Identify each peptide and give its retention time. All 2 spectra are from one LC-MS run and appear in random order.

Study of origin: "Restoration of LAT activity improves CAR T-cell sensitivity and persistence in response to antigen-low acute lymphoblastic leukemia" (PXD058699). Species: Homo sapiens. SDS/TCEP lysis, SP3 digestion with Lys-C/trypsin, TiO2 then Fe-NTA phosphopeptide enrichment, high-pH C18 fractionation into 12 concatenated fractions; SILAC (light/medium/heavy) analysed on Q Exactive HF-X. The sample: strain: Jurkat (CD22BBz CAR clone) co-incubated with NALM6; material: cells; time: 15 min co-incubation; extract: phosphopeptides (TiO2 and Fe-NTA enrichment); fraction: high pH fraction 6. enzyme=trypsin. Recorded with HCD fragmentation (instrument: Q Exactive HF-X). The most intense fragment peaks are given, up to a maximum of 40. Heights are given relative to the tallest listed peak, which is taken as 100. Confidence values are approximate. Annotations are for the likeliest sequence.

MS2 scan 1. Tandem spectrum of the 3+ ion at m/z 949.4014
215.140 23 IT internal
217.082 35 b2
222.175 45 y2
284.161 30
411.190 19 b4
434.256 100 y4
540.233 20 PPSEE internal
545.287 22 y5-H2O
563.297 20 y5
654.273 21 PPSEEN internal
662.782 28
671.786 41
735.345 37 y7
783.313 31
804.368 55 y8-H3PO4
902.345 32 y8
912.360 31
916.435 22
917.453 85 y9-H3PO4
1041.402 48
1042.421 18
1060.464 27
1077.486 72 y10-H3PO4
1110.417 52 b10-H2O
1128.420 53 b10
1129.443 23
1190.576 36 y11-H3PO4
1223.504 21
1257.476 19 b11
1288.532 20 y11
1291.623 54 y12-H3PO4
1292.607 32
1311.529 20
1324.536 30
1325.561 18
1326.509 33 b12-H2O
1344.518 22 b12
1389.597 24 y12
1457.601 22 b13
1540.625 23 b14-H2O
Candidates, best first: {"SEPPSEENEEESITLC(+57.02)LS(+79.97)GDEPDAK(+4.03)": "99%"}
RT (min): 88.7

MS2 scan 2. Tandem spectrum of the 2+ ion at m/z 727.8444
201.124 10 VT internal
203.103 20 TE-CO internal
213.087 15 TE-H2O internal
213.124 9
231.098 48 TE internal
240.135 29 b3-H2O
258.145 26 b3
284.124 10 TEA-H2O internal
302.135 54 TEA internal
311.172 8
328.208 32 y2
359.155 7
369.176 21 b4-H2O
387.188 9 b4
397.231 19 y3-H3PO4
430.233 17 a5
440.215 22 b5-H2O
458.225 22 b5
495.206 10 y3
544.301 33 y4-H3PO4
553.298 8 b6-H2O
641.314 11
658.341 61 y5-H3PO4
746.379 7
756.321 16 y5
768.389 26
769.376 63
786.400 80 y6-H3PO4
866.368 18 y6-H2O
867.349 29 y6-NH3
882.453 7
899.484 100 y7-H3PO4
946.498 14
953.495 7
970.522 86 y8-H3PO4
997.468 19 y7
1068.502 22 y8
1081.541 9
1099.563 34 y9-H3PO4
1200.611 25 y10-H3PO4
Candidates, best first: {"GVTEAIQNFS(+79.97)FR(+6.02)": "99%"}
RT (min): 93.0